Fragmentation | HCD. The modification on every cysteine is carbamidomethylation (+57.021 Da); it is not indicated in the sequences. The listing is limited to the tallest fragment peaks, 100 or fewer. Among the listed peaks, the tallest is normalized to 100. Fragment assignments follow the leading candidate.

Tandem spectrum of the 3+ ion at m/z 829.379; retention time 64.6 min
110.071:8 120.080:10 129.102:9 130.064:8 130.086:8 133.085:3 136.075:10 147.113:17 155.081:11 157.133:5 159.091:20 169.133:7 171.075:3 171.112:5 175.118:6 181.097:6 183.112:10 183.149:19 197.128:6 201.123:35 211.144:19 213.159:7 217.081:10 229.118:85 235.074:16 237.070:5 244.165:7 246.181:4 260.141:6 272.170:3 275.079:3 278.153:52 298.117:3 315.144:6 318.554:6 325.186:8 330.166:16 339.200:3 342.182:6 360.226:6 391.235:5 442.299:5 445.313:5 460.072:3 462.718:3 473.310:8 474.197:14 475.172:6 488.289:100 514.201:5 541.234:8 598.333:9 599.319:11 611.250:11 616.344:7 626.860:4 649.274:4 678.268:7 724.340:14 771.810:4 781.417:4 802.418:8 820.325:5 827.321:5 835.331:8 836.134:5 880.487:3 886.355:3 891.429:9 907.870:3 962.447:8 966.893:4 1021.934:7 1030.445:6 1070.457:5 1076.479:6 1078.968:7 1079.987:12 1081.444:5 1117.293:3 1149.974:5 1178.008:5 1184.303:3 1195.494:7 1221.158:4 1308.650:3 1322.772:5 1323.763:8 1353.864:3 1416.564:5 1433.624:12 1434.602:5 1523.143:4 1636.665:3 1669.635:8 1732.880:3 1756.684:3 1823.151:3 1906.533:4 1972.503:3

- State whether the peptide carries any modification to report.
  Negative.

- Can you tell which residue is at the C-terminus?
  Residue: lysine (K).

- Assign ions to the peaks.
  - 147.113: y1
- 278.153: y2
- 391.235: y3
- 488.289: y4
- 616.344: y5
- 802.418: y6
- 962.447: y7
- 1433.624: y11
- 1030.445: y17^2+
- 1078.968: y18^2+
- 229.118: b2
- 330.166: b3
- 129.102: y1-H2O
- 130.086: y1-NH3
- 260.141: y2-H2O
- 599.319: y5-NH3
- 1021.934: y17-NH3^2+
- 1070.457: y18-NH3^2+
- 1178.008: y20-H2O^2+
- 201.123: a2
- 155.081: internal-PG
- 183.149: internal-PI-CO
- 211.144: internal-PI
- 217.081: internal-DT
- 275.079: internal-NC
- 315.144: internal-WQ
- 339.200: internal-QPI
- 342.182: internal-PIM
- 474.197: internal-PGFGD
- 475.172: internal-CWQ
- 611.250: internal-PGFGDH
- 110.071: imm(H)
- 120.080: imm(F)
- 159.091: imm(W)

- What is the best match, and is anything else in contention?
  IDTPGFGDHINNENCWQPIMK, 0.99

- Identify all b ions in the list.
  b2 and b3.

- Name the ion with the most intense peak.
  m/z 488.289 is due to y4, that is, the last 4 residues (PIMK), charge 1+.

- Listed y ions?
  y1, y2, y3, y4, y5, y6, y7, y11, y17 and y18.